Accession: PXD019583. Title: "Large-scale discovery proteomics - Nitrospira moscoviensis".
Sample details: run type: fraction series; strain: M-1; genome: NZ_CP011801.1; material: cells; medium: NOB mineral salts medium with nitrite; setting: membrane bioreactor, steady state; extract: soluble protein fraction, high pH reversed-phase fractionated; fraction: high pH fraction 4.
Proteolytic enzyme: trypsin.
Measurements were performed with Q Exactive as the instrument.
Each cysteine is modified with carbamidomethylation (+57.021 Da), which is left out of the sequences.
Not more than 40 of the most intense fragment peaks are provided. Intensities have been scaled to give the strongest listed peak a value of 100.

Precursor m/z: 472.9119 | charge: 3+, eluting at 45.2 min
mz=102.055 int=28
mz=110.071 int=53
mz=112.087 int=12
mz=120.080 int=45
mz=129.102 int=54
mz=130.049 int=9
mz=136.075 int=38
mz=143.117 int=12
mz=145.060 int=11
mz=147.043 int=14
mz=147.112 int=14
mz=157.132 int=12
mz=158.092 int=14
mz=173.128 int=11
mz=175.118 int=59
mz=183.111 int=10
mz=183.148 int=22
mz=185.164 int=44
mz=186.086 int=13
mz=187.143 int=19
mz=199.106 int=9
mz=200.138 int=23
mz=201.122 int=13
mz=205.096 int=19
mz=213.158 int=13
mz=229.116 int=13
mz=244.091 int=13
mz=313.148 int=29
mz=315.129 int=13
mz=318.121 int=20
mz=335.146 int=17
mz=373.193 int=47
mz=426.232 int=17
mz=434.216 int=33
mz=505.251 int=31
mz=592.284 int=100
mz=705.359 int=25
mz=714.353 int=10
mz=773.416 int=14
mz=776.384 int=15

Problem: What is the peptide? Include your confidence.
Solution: VIGQNEAISAVCR (confidence 0.99)

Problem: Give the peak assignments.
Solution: imm(E) at 102.055, imm(R-NH3) at 112.087, y1-NH3 at 158.092, y1 at 175.118, a2 at 185.164, b2 at 213.158, internal NEA at 315.129, y2-NH3 at 318.121, y2 at 335.146, y3 at 434.216, y4 at 505.251, y5 at 592.284, y6 at 705.359

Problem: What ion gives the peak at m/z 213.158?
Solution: The signal at m/z 213.158 is annotated b2: the first 2 residues (VI), charge 1+.

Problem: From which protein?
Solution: Negative regulator of genetic competence ClpC/MecB (clpC, A0A0K2GD33), residues 507 to 519.

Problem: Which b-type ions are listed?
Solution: b2.

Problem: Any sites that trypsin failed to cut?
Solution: None.